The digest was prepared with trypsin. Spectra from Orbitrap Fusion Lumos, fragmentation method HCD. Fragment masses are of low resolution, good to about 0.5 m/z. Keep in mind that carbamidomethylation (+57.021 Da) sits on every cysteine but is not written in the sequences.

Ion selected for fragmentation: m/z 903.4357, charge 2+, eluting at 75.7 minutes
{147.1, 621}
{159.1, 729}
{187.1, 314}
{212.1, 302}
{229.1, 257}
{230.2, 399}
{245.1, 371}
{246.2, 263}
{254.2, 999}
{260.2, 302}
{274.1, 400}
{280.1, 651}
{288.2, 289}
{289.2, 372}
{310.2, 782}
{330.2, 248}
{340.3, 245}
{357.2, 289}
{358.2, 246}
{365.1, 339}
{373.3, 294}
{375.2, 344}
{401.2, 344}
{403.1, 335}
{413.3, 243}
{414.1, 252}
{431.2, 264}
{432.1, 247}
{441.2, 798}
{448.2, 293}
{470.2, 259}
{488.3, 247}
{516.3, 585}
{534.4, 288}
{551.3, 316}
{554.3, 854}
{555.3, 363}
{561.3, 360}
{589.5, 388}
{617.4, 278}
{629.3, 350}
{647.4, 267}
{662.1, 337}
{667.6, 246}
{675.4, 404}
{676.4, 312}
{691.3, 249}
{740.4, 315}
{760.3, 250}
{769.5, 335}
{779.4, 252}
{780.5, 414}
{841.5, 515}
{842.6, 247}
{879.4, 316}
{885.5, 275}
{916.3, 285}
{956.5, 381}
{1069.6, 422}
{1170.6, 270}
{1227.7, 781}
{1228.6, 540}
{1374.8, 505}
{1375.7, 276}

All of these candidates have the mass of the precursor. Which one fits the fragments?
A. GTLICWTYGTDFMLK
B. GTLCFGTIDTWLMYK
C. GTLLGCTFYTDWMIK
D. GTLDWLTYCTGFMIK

Answer: B (GTLCFGTIDTWLMYK).

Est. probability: 99%
Peak annotations: y1 = 147.1, y2 = 310.2, y3 = 441.2, y4 = 554.3, y5 = 740.4, y6 = 841.5, y7 = 956.5, y8 = 1069.6, y9 = 1170.6, y10 = 1227.7, y11 = 1374.8, b3-H2O = 254.2, b4-H2O = 414.1, b5-H2O = 561.3, a5 = 551.3, y4 M+1 = 555.3, y6 M+1 = 842.6, y10 M+1 = 1228.6, y11 M+1 = 1375.7